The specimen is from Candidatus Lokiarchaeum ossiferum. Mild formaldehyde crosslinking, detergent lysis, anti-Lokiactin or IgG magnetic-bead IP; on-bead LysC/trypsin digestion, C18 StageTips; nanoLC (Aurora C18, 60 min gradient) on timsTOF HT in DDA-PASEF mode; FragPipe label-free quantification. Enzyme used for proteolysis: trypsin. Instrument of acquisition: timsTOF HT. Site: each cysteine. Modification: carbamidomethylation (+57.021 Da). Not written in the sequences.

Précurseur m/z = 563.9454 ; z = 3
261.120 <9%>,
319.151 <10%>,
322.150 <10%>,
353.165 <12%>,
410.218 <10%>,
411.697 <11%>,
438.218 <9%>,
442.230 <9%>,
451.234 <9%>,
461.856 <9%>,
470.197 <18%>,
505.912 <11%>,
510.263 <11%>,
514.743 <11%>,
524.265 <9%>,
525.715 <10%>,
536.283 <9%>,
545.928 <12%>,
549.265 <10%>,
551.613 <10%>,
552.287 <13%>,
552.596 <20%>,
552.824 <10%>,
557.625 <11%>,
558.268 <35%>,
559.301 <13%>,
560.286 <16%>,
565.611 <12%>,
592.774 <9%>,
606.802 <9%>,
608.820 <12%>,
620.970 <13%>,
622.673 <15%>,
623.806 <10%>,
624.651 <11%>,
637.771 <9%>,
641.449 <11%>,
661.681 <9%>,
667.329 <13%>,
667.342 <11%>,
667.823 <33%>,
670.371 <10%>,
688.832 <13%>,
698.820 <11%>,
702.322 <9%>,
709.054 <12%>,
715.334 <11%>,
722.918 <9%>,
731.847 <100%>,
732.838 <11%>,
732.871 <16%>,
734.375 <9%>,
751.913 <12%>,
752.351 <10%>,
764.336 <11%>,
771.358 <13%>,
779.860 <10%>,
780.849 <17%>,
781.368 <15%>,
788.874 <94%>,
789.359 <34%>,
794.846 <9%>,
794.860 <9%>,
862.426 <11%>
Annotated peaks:
y7(2+): 411.697
y9(2+): 524.265
y11(2+): 623.806
y12(2+): 667.329
y13(2+): 731.847
y14(2+): 788.874
b13(2+): 715.334
y14-H2O(2+): 779.860
prec-NH3(3+): 558.268
What it could be:
- LNESQAPKADNNFNK, probability 99%
Modified residues: none
Chemical formula: C71H112N22O26
Calculated mass: 1688.8118 Da
Precursor error: +1.5 ppm
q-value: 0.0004
Precursor neutral mass: 1688.814 Da
Order not fixed by the main ion series: Q5-A6, P7-K8, A9-F13, N14-K15